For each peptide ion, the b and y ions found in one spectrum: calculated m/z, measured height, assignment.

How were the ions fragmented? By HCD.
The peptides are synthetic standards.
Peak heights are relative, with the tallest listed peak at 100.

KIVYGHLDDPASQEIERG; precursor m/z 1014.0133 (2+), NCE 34
• 232.140 12% [y2]
• 242.186 4% [b2]
• 341.255 4% [b3]
• 361.183 4% [y3]
• 474.267 9% [y4]
• 561.340 2% [b5]
• 603.310 4% [y5]
• 698.398 4% [b6]
• 731.368 3% [y6]
• 733.847 4% [y13 2+]
• 818.400 6% [y7]
• 889.437 3% [y8]
• 926.509 2% [b8]
• 986.490 100% [y9]

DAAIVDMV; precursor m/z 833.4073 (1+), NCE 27
• 187.071 9% [b2]
• 249.127 11% [y2]
• 258.108 100% [b3]
• 364.154 5% [y3]
• 371.193 88% [b4]
• 470.261 18% [b5]
• 585.288 16% [b6]
• 716.328 5% [b7]

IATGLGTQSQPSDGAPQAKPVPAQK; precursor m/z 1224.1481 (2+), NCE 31
• 185.128 2% [b2]
• 275.171 7% [y2]
• 286.176 2% [b3]
• 343.198 12% [b4]
• 346.208 4% [y3]
• 443.261 100% [y4]
• 456.282 7% [b5]
• 513.303 4% [b6]
• 542.330 3% [y5]
• 596.346 11% [y12 2+]
• 614.351 5% [b7]
• 639.382 60% [y6]
• 697.375 1% [y14 2+]
• 742.409 9% [b8]
• 745.902 4% [y15 2+]
• 767.477 15% [y7]
• 829.441 7% [b9]
• 838.515 9% [y8]
• 957.500 16% [b10]
• 966.573 1% [y9]
• 968.000 3% [y19 2+]
• 996.511 8% [y20 2+]
• 1053.053 2% [y21 2+]
• 1063.626 46% [y10]
• 1081.564 4% [y22 2+]
• 1132.088 7% [y23 2+]
• 1134.663 4% [y11]
• 1151.095 1% [b24 2+]
• 1167.606 1% [y24 2+]
• 1191.684 30% [y12]
• 1256.612 5% [b13]
• 1306.711 5% [y13]
• 1384.670 6% [b15]
• 1393.743 4% [y14]
• 1490.796 71% [y15]
• 1618.855 4% [y16]
• 1705.887 9% [y17]
• 1833.945 2% [y18]
• 1992.015 2% [y20]

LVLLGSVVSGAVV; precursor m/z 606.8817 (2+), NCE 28
• 118.086 69% [y1]
• 213.160 84% [b2]
• 217.155 97% [y2]
• 326.244 56% [b3]
• 432.245 13% [y5]
• 439.328 20% [b4]
• 496.349 8% [b5]
• 531.314 9% [y6]
• 583.381 9% [b6]
• 682.450 24% [b7]
• 781.518 30% [b8]
• 868.550 8% [b9]
• 887.520 5% [y10]
• 925.572 47% [b10]
• 996.609 100% [b11]
• 1095.677 11% [b12]

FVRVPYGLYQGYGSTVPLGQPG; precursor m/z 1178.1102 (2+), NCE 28
• 173.092 100% [y2]
• 247.144 1% [b2]
• 301.151 5% [y3]
• 358.172 4% [y4]
• 403.245 16% [b3]
• 502.314 19% [b4]
• 568.309 99% [y6]
• 640.843 4% [b11 2+]
• 667.377 6% [y7]
• 722.375 9% [b12 2+]
• 750.885 7% [b13 2+]
• 762.430 8% [b6]
• 794.401 3% [b14 2+]
• 819.451 3% [b7]
• 844.925 7% [b15 2+]
• 894.459 6% [b16 2+]
• 912.479 2% [y10]
• 932.535 13% [b8]
• 942.986 2% [b17 2+]
• 1028.039 1% [b19 2+]
• 1092.068 4% [b20 2+]
• 1095.599 12% [b9]
• 1132.563 2% [y12]
• 1223.657 17% [b10]
• 1280.679 7% [b11]
• 1443.742 11% [b12]
• 1500.763 5% [b13]
• 1587.795 5% [b14]
• 1688.843 11% [b15]
• 1787.911 65% [b16]
• 1998.048 4% [b18]

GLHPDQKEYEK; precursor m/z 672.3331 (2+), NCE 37
• 147.113 47% [y1]
• 276.155 18% [y2]
• 308.172 83% [b3]
• 439.219 15% [y3]
• 518.751 9% [y8 2+]
• 520.251 11% [b5]
• 568.261 15% [y4]
• 587.280 21% [y9 2+]
• 599.280 16% [b10 2+]
• 696.356 10% [y5]
• 824.415 19% [y6]
• 939.442 18% [y7]
• 1036.495 100% [y8]

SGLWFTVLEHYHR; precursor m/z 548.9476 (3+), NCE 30
• 145.061 9% [b2]
• 175.119 18% [y1]
• 258.145 18% [b3]
• 306.654 6% [y4 2+]
• 312.178 15% [y2]
• 371.175 4% [y5 2+]
• 427.717 18% [y6 2+]
• 444.224 13% [b4]
• 475.241 19% [y3]
• 477.251 19% [y7 2+]
• 527.775 47% [y8 2+]
• 591.293 2% [b5]
• 601.309 100% [y9 2+]
• 612.300 32% [y4]
• 694.349 59% [y10 2+]
• 741.343 32% [y5]
• 750.891 4% [y11 2+]
• 779.402 7% [y12 2+]
• 854.427 43% [y6]
• 953.495 20% [y7]
• 1054.543 30% [y8]
• 1201.611 7% [y9]

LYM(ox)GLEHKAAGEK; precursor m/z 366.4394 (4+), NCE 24
• 147.113 17% [y1]
• 247.473 2% [y7 3+]
• 276.155 1% [y2]
• 277.155 4% [b2]
• 302.177 7% [y6 2+]
• 328.182 1% [y9 3+]
• 333.177 9% [y3]
• 347.189 3% [y10 3+]
• 370.706 32% [y7 2+]
• 396.201 14% [y11 3+]
• 396.534 9% [b11 3+]
• 404.214 11% [y4]
• 435.227 12% [y8 2+]
• 450.555 66% [y12 3+]
• 475.251 26% [y5]
• 481.212 7% [b4]
• 491.769 8% [y9 2+]
• 520.280 100% [y10 2+]
• 593.798 38% [y11 2+]
• 594.296 27% [b5]
• 594.298 27% [b11 2+]
• 603.346 14% [y6]
• 740.405 5% [y7]
• 869.448 4% [y8]

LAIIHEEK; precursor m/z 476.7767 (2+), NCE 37
• 147.113 100% [y1]
• 185.128 48% [b2]
• 276.155 40% [y2]
• 328.174 13% [y5 2+]
• 384.716 12% [y6 2+]
• 405.198 22% [y3]
• 420.235 13% [y7 2+]
• 542.257 85% [y4]
• 655.341 58% [y5]
• 768.425 27% [y6]
• 839.462 22% [y7]

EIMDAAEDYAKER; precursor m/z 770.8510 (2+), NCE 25
• 175.119 8% [y1]
• 243.134 34% [b2]
• 304.162 9% [y2]
• 374.174 5% [b3]
• 432.257 9% [y3]
• 455.717 1% [y7 2+]
• 489.201 12% [b4]
• 491.235 3% [y8 2+]
• 503.294 9% [y4]
• 526.754 17% [y9 2+]
• 560.238 13% [b5]
• 584.267 22% [y10 2+]
• 631.276 9% [b6]
• 649.788 100% [y11 2+]
• 666.357 24% [y5]
• 706.330 13% [y12 2+]
• 760.318 4% [b7]
• 781.384 28% [y6]
• 875.345 6% [b8]
• 910.427 37% [y7]
• 981.464 52% [y8]
• 1038.408 2% [b9]
• 1052.501 30% [y9]
• 1109.446 1% [b10]
• 1167.528 32% [y10]
• 1298.568 31% [y11]
• 1366.583 3% [b12]

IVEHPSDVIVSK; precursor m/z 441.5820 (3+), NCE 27
• 147.113 7% [y1]
• 213.160 10% [b2]
• 223.652 1% [y4 2+]
• 234.145 21% [y2]
• 240.134 1% [b4 2+]
• 333.213 13% [y3]
• 389.690 1% [b7 2+]
• 422.742 22% [y8 2+]
• 439.224 1% [b8 2+]
• 446.297 6% [y4]
• 479.261 4% [b4]
• 491.272 45% [y9 2+]
• 545.366 4% [y5]
• 555.793 29% [y10 2+]
• 605.327 100% [y11 2+]
• 660.393 5% [y6]
• 747.425 8% [y7]
• 778.373 7% [b7]
• 844.477 83% [y8]
• 877.441 13% [b8]
• 981.536 4% [y9]
• 990.525 2% [b9]

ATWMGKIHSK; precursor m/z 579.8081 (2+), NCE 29
• 147.113 9% [y1]
• 173.092 17% [b2]
• 234.145 28% [y2]
• 359.171 23% [b3]
• 371.204 24% [y3]
• 400.726 4% [y7 2+]
• 463.239 4% [b8 2+]
• 484.288 14% [y4]
• 490.212 4% [b4]
• 493.766 84% [y8 2+]
• 506.755 5% [b9 2+]
• 544.289 36% [y9 2+]
• 547.233 2% [b5]
• 612.383 9% [y5]
• 669.404 100% [y6]
• 675.328 3% [b6]
• 788.412 12% [b7]
• 800.445 88% [y7]
• 925.471 15% [b8]
• 986.524 43% [y8]
• 1012.503 5% [b9]
• 1087.572 1% [y9]